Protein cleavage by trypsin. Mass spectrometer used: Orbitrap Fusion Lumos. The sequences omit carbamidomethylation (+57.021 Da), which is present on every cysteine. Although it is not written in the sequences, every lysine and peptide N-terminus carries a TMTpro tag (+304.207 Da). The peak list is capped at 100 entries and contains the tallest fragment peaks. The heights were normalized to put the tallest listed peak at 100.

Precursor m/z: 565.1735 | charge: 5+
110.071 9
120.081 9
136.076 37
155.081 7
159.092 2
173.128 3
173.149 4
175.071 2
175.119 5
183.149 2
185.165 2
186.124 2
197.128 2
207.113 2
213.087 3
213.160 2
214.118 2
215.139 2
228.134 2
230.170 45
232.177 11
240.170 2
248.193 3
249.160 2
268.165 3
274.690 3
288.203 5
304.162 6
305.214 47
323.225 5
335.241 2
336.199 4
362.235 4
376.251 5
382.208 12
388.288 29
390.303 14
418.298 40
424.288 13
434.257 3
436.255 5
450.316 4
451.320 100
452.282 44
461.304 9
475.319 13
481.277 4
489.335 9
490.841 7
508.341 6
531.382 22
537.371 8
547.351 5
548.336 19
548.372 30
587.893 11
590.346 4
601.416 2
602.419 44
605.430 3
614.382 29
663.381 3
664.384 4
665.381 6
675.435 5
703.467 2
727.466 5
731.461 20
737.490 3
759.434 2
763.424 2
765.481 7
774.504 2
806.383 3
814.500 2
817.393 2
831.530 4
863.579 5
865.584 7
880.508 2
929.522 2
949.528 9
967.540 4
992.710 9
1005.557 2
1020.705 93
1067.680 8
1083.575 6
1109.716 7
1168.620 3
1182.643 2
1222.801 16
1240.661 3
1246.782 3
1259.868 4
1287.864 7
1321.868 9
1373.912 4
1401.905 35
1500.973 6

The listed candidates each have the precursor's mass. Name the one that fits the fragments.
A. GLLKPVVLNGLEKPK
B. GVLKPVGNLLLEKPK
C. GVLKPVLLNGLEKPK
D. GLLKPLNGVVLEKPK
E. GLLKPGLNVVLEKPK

Selected: E, GLLKPGLNVVLEKPK.

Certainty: 0.99
Assigned peaks: 268.17 is internal PGL, 274.69 is y(2)++, 305.21 is tag ion, 362.24 is b(1), 382.21 is internal PGLN, 451.32 is y(1), 475.32 is b(2), 481.28 is internal PGLNV, 490.84 is y(3)++, 548.37 is y(2), 587.89 is b(6)++, 675.44 is internal LEK, 774.50 is internal VLEK, 992.71 is a(4), 1020.71 is b(4), 1109.72 is y(4), 1222.80 is y(5), 1259.87 is a(7), 1287.86 is b(7), 1321.87 is y(6), 1373.91 is a(8), 1401.91 is b(8), 1500.97 is b(9)